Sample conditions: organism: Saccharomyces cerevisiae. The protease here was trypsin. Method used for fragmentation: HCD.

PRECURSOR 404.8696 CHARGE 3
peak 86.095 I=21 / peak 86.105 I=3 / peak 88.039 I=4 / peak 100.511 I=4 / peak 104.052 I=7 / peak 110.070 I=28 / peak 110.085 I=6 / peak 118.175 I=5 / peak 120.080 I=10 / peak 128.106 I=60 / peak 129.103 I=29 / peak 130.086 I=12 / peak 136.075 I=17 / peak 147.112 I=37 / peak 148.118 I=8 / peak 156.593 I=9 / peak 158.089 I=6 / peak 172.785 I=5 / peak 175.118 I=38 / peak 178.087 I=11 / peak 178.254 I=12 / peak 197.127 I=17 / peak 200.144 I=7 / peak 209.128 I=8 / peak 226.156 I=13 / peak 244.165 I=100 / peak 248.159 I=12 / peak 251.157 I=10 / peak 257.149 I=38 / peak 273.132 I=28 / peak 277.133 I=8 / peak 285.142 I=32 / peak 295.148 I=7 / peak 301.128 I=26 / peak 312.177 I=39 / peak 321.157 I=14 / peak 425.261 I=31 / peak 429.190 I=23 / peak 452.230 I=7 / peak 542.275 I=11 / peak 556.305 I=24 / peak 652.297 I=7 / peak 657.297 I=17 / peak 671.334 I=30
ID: HYAGIDMLHR
Assignment confidence: confident
Mods: none
Chemical formula: C53H81N17O14S
Calculated monoisotopic mass: 1211.5870 Da
Mass error: +0.0 ppm
Precursor neutral mass: 1211.587 Da
Residues whose order the peaks leave open: H1-Y2, A3-G4
Fragment annotation:
- 86.095: Imm-L/I
- 88.039: Imm-D
- 104.052: Imm-M
- 110.070: Imm-H
- 136.075: Imm-Y
- 156.593: y2^2
- 175.118: y1
- 273.132: a2
- 295.148: y2-NH3
- 301.128: b2
- 312.177: y2
- 425.261: y3
- 429.190: b4
- 542.275: b5
- 556.305: y4
- 657.297: b6
- 671.334: y5